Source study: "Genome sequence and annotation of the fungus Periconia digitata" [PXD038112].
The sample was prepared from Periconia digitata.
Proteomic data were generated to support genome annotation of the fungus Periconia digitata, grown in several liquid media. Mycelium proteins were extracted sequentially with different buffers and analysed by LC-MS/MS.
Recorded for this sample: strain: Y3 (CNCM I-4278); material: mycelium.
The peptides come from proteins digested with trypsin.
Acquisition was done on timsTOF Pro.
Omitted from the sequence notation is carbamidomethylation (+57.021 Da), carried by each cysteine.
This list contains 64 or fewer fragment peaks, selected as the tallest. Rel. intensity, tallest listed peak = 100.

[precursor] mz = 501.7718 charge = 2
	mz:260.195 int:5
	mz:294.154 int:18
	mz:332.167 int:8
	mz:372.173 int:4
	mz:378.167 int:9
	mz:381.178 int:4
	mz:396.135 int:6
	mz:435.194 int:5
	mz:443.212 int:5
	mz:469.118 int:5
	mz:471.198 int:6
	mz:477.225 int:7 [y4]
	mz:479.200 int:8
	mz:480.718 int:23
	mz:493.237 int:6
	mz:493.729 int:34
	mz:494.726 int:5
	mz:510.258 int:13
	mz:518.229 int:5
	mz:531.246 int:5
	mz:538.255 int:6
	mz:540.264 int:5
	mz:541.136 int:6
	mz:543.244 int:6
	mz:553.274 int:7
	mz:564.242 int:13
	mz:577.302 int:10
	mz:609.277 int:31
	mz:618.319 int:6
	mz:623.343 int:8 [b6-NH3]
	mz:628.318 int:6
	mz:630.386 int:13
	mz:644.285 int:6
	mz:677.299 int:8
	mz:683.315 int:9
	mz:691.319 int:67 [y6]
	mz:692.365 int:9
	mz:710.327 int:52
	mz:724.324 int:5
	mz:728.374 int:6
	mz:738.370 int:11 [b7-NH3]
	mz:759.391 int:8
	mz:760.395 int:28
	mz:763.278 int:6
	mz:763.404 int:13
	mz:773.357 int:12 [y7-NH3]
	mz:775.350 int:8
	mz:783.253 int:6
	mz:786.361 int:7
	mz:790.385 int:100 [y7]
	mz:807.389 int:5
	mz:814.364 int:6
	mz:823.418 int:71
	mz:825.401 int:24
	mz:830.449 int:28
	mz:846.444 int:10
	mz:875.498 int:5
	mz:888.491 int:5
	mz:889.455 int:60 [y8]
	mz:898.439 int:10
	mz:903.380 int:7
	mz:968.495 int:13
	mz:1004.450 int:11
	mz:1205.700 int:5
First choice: IVVDVNDTK, good
Calculated monoisotopic mass: 1001.5393 Da
Mass error: -10.2 ppm
Share of listed intensity explained: 29%
Backbone bonds with an ion: 4 of 8
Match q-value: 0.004
Protein match: S-(hydroxymethyl)glutathione dehydrogenase (PDIGIT_LOCUS5901, A0A9W4XIH2)
Cleavage: one end was not made by the enzyme
Residues the ladder does not order: D4-V5, N6-K9